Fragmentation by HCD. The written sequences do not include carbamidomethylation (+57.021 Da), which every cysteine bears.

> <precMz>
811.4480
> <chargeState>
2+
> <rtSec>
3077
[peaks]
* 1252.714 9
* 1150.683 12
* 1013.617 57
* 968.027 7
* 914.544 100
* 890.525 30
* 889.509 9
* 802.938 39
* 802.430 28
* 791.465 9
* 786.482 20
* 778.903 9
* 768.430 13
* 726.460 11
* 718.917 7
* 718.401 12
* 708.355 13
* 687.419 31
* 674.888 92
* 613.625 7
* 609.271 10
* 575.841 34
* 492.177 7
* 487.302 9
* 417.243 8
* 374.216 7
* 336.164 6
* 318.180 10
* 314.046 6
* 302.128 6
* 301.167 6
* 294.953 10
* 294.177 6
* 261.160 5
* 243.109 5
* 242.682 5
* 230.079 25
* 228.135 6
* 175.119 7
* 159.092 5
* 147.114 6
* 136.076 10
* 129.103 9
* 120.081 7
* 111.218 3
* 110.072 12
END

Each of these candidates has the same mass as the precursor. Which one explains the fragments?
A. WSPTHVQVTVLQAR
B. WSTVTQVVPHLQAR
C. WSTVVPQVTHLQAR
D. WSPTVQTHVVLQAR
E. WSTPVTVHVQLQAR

Choice A, WSPTHVQVTVLQAR. The b and y ions that match come to 13 for A, 5 for B, 5 for C, 7 for D and 7 for E.

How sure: 0.99
Matched peaks: 110.072 immonium H, 159.092 immonium W, 175.119 y1, 228.135 internal VQ, 374.216 y3, 487.302 y4, 575.841 y10++, 609.271 b5, 674.888 y12++, 687.419 y6, 708.355 b6, 718.401 y13++, 786.482 y7, 802.430 prec-H2O++, 802.938 prec-NH3++, 914.544 y8, 1013.617 y9, 1150.683 y10